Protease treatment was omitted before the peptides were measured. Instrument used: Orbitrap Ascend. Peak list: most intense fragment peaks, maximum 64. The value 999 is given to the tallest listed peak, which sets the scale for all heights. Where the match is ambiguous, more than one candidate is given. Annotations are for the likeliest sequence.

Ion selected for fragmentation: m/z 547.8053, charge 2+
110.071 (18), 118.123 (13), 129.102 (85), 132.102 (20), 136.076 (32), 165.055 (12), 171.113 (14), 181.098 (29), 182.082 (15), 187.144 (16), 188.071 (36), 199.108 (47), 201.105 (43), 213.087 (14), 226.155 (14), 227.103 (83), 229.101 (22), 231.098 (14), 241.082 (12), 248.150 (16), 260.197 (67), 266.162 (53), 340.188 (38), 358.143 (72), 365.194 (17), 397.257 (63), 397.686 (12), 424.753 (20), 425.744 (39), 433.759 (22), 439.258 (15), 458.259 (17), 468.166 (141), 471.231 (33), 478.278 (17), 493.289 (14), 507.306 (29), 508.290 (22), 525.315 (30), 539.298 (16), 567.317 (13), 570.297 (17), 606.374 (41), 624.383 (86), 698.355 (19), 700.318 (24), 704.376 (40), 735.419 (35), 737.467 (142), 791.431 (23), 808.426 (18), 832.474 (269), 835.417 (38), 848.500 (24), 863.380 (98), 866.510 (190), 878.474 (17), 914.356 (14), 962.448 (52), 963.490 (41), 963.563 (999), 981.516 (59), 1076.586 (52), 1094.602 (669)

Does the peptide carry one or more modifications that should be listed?
No, there is none to report.

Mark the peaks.
132.10	y1+ +L
260.20	y2+ +K
397.26	y3+ +H
525.32	y4+ +Q
624.38	y5+ +V
737.47	y6+ +L
866.51	y7+ +E
433.76	y7++
963.56	y8+ +P
229.10	b2+ +MP
358.14	b3+ +E
471.23	b4+ +L
570.30	b5+ +V
698.36	b6+ +Q
835.42	b7+ +H
507.31	y4-H2O+
508.29	y4-NH3+
848.50	y7-H2O+
424.75	y7-H2O++
201.11	a2+
1094.60	precursor+
199.11	int PE-CO
227.10	int PE
266.16	int HK
340.19	int PEL
365.19	int VQH
439.26	int PELV
478.28	int LVQH
493.29	int VQHK
567.32	int PELVQ
704.38	int PELVQH
110.07	immonium H

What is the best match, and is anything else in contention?
MPELVQHKL
Probability correct: 0.99
Runners-up: none

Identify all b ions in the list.
b2, b3, b4, b5, b6 and b7.

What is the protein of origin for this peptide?
Cytoskeleton-associated protein 5 (CKAP5, Q14008), residues 1502 to 1510.

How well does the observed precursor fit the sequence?
+0.6 ppm, based on a calculated m/z of 547.8050.